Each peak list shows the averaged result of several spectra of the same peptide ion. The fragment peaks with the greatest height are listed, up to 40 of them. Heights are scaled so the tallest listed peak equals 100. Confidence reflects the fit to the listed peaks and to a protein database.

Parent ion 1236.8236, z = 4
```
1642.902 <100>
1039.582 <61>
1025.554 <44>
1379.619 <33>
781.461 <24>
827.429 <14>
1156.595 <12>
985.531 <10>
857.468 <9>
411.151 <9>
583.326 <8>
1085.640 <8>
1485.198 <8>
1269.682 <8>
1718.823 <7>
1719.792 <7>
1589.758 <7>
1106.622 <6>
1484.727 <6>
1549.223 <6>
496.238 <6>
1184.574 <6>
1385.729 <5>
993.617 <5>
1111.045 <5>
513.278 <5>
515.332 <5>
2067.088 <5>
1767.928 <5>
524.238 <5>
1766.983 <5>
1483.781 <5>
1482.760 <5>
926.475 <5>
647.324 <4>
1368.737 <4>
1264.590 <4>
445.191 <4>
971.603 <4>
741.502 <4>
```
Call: Q[Gln->pyro-Glu]SPDIN[Deamidated]QGVDRADPLEQGAGDQGLMFGYATN[Deamidated]ETDVLMPAPITYAHR - 90%
Mods: cyclisation to pyroglutamate on Q1, deamidation on N6 and deamidation on N31; Bonds covered: 14 of 45; Source protein: S-adenosylmethionine synthase (metK, P0A817)
Marked peaks: 411.151 [b4]; 445.191 [internal ETDV]; 496.238 [a5]; 513.278 [y9^2]; 524.238 [b5]; 647.324 [y5]; 857.468 [y7]; 1025.554 [y9]; 1111.045 [y20^2]; 1156.595 [y10]; 1184.574 [y21^2]; 1269.682 [y11]; 1368.737 [y12]; 1483.781 [y13]; 1485.198 [y27^2]; 1549.223 [y29^2]; 1719.792 [b16]

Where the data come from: organism=Escherichia coli. How were the ions fragmented? By HCD.